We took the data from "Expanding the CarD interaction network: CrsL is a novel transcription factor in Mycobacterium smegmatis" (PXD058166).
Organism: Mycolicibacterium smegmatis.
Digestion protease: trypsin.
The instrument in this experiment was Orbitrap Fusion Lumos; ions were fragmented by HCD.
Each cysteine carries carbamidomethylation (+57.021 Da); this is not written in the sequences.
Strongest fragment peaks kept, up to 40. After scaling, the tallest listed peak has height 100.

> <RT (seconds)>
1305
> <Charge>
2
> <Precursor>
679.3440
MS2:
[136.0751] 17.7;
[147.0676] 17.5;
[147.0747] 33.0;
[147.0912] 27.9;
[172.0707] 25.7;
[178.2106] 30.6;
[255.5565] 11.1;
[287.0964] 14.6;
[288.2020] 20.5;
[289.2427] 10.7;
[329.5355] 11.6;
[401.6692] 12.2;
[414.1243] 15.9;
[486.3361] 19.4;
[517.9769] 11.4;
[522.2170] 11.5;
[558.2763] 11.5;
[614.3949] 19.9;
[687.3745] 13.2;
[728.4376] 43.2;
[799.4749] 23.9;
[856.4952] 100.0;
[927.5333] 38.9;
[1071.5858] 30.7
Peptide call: NGDGSAGANGAVVLR, confident, 99%
Chemical formula: C54H92N20O21; Calculated mass: 1356.6746 Da; Matched intensity: 62%; Cleavages seen: 9 of 14; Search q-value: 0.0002; Precursor neutral mass: 1356.673 Da; Order not fixed by the main ion series: N1-G2, G4-S5, G10-A11, L14-R15
Ion assignments: 288.2020 y2, 486.3361 y4, 614.3949 y6, 728.4376 y7, 799.4749 y8, 856.4952 y9, 927.5333 y10, 1071.5858 y12, 172.0707 b2, 287.0964 b3, 414.1243 b5-NH3